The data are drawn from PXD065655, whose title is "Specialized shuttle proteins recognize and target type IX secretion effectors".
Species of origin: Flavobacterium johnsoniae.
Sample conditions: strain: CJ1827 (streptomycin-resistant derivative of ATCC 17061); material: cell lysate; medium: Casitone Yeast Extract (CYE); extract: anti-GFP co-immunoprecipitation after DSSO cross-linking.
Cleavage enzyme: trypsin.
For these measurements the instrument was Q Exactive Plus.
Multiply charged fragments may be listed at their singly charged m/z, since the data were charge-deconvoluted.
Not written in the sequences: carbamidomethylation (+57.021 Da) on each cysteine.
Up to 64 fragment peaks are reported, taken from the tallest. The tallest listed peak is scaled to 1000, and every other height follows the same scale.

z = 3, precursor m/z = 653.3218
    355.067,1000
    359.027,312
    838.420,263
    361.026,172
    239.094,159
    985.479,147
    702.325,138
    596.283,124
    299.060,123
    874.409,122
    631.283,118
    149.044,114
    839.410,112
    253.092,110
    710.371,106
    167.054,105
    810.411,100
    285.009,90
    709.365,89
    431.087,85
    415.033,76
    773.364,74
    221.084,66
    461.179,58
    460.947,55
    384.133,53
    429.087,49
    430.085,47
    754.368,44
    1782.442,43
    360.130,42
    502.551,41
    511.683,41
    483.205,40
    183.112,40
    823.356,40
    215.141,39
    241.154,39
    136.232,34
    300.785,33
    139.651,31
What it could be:
- DHMVLLEFVTAAGITHGM[Oxidation], 90%
- DHMVLLEFVTAAGITH[Oxidation]GM, 5%
The peaks do not settle the modification site.
Modifications: oxidation on M18
Molecular formula: C86H136N22O26S2
Calculated monoisotopic mass: 1956.9438 Da
Mass error: -0.1 ppm
Explained intensity: 32%
Bond coverage: 13 of 17
Source protein: Green fluorescent protein (GFP, P42212)
Location: 216-233
Protein's organism: Aequorea victoria
Measured neutral mass: 1956.944 Da
Peptide ends: one end was not made by the enzyme
Matched peaks under the best match: 838.420 is b7+, 985.479 is b8+, 702.325 is y7+, 596.283 is b5+, 874.409 is y9+, 631.283 is y6+, 253.092 is b2+, 810.411 is a7+, 709.365 is b6+, 773.364 is y8+, 461.179 is y4+, 384.133 is b3+, 360.130 is y3+, 483.205 is b4+